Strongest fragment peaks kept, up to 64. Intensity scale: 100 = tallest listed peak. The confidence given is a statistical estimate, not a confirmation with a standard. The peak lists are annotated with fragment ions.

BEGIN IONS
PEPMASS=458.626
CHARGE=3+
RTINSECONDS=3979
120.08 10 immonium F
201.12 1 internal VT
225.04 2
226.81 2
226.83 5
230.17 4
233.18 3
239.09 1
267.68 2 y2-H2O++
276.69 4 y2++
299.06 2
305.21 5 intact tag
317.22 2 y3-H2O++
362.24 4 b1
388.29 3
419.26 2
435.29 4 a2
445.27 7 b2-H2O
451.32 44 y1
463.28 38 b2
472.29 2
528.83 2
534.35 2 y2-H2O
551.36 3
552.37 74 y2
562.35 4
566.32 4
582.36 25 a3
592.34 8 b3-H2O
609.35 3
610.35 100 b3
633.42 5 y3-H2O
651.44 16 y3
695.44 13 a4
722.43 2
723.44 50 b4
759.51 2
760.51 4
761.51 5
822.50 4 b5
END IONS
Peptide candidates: {"(tmtpro)-GTFLVTK(tmtpro)": "99%"}
Modified residues: a TMTpro tag on the N-terminus and a TMTpro tag on K7; Share of listed intensity explained: 88%; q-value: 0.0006; Precursor neutral mass: 1372.856 Da; Order not shown by the fragments: none

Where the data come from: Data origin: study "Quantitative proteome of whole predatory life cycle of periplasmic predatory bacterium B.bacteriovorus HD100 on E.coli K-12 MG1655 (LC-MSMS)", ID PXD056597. In terms of species, the sample is from Bdellovibrio bacteriovorus HD100. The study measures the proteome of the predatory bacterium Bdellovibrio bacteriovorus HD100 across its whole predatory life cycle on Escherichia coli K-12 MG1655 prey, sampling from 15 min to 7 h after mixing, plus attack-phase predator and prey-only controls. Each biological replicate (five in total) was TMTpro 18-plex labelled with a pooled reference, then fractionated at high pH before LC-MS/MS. Enzyme: trypsin. The instrument used was Orbitrap Fusion Lumos.